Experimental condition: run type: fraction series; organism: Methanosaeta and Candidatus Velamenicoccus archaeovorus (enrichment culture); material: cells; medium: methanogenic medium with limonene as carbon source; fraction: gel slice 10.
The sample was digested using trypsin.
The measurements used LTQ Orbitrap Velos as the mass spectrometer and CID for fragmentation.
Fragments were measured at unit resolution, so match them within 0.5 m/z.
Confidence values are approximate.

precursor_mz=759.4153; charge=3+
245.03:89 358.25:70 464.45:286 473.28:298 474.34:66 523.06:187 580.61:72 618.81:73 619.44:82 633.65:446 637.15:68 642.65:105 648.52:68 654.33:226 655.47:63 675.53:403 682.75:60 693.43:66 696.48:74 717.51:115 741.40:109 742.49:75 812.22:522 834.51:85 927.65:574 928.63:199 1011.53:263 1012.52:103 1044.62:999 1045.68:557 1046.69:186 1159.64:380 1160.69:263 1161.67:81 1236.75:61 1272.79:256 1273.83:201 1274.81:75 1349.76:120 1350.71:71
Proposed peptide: VM(+15.99)LYMPM(+15.99)IPQLPIAMLAIAK
How sure: leaning
Competing matches: VMLYM(+15.99)PM(+15.99)IPQLPIAMLAIAK (doubtful)
The peaks do not settle the modification site.
Neutral mass: 2275.224 Da
Fragment annotation, taking the likeliest candidate:
464.45 → y9(2+)
618.81 → b10(2+)
633.65 → y12(2+)
654.33 → b5
655.47 → b5 M+1
675.53 → b11(2+)
717.51 → y7
812.22 → y15(2+)
927.65 → y9
928.63 → y9 M+1
1011.53 → b8
1012.52 → b8 M+1
1236.75 → b10
1349.76 → b11
1350.71 → b11 M+1